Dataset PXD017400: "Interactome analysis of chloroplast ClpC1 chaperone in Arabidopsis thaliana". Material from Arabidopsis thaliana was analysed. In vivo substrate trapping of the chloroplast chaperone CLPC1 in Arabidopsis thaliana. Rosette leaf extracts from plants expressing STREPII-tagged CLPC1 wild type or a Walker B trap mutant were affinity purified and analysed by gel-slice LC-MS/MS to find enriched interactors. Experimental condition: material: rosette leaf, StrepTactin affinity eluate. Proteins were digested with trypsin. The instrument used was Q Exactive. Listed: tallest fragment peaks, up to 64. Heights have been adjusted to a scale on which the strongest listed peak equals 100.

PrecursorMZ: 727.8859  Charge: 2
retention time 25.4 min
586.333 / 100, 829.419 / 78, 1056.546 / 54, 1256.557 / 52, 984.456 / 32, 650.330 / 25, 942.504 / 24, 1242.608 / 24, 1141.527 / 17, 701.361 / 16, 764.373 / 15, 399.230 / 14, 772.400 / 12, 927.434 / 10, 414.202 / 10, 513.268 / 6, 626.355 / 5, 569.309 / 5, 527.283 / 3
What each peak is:
ion	m/z
y5	586.333
y6 +D	701.361
y7 +A	772.400
y8 +G	829.419
y9 +L	942.504
y10 +N	1056.546
y11 +E[Carbamidomethyl]	1242.608
b3 +VLE[Carbamidomethyl]	399.230
b4 +N	513.268
b5 +L	626.355
y5-NH3	569.309
int(LE[Carbamidomethyl]N)	414.202
int(LE[Carbamidomethyl]NL)	527.283
Top hit: VLE[Carbamidomethyl]NLGADPSNIR
ID confidence: 65%
Other possibilities: [Carbamidomethyl]-VLENLGADPSNIR (prob. 25%)
The doubt is over which residue is modified.